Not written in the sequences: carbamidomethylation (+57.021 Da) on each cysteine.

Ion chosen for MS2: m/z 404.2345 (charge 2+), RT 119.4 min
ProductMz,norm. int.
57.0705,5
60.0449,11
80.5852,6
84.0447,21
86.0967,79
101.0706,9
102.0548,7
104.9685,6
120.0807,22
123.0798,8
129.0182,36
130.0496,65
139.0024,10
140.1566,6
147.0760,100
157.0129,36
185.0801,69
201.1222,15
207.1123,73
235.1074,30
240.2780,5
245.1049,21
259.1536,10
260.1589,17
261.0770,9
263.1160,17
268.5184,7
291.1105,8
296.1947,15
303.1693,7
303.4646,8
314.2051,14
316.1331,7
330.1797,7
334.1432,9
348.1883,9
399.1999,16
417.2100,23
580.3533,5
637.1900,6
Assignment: SFLSLLQ
Match probability: 90%
Formula: C38H62N8O11; Calculated monoisotopic mass: 806.4538 Da; Error: +0.8 ppm; Matched intensity: 61%; Bond coverage: 4 of 6; Observed mass: 806.454 Da; Order not shown by the fragments: S1-F2, S4-L5
Ion assignments: a1 = 60.0449 | Imm-Q-NH3 = 84.0447 | Imm-L/I = 86.0967 | Imm-Q = 101.0706 | Imm-F = 120.0807 | y1-NH3 = 130.0496 | y1 = 147.0760 | int. LS = 201.1222 | a2 = 207.1123 | b2 = 235.1074 | y2 = 260.1589 | int. LSL-H2O = 296.1947 | int. LSL = 314.2051 | b3-H2O = 330.1797 | b3 = 348.1883 | b4-H2O = 417.2100

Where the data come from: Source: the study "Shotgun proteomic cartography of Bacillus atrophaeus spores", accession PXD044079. This sample is of Bacillus atrophaeus ATCC 9372 origin. Experimental condition: strain: ATCC 9372; material: spores; extract: SDS-PAGE single band, trypsin digest. Digested with trypsin. Data were collected on Q Exactive HF.